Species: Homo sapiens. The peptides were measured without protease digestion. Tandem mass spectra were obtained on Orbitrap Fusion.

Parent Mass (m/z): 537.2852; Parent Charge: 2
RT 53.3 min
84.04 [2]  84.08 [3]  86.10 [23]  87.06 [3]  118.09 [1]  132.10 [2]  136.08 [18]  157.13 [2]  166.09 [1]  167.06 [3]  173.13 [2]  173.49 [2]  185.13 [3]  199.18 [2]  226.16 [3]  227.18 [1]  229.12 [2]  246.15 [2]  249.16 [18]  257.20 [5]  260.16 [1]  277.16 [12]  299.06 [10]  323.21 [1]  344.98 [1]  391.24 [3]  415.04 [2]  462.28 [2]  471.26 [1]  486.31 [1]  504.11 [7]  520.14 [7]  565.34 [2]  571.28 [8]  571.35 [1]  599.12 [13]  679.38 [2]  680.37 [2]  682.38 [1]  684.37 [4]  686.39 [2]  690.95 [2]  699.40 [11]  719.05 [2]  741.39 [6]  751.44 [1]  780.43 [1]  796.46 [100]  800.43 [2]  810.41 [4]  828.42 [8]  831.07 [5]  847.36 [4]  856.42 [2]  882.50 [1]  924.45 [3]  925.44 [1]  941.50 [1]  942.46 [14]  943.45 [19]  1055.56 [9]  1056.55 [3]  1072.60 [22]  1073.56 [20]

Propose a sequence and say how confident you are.
ALRDDLGSNI
Conf.: confident

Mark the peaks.
86.10: imm L/I; 87.06: imm N; 132.10: y1; 157.13: a2; 185.13: b2; 229.12: y2-NH3; 246.15: y2; 571.28: b5; 684.37: b6; 741.39: b7; 800.43: a8; 810.41: b8-H2O; 828.42: b8; 924.45: b9-H2O; 925.44: b9-NH3; 942.46: b9; 1073.56: parent

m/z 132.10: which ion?
Peak at m/z 132.10, assigned y1: the last residue (I), charge 1+.